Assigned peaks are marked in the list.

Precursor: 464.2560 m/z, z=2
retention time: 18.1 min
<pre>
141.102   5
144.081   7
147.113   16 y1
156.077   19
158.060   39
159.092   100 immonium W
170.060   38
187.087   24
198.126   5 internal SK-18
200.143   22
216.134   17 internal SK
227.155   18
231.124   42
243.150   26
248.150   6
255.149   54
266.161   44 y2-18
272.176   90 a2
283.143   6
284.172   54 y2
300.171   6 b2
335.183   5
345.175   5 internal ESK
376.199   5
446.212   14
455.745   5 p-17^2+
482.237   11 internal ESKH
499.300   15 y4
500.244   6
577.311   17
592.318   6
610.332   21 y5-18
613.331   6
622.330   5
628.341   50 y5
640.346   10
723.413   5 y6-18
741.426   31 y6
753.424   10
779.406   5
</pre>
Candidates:
* WIESKHK [99%]
Modified residues: none
Mass error: +0.0 ppm
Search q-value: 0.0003
Observed mass: 926.497 Da
Stretches of unproven order: S4-K5

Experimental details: Source organism: Equus caballus. The protease used was trypsin. Fragmentation technique: HCD.